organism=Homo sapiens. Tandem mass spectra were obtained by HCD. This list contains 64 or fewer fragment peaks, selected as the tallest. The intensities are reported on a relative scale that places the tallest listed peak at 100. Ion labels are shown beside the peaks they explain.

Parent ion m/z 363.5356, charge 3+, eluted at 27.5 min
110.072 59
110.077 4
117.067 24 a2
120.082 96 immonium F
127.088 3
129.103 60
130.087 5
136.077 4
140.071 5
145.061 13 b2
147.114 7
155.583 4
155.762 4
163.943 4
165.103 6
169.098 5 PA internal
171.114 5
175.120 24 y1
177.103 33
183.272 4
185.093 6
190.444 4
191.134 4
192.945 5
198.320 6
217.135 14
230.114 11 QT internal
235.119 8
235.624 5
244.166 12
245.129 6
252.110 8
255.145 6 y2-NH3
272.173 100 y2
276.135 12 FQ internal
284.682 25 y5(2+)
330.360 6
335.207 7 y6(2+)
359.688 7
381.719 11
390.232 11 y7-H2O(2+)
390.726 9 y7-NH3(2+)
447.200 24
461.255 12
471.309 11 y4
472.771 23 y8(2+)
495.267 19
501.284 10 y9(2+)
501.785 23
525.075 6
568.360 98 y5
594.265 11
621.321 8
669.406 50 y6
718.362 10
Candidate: SGFQTPAKPR (confidence 99%)
Mass error: +6.9 ppm
Intensity explained: 56%
Bonds covered: 7 of 9
From protein: FHF complex subunit HOOK-interacting protein 2B (FHIP2B, Q86V87)
Residues: 511-520
Organism: Homo sapiens
Neutral mass: 1087.585 Da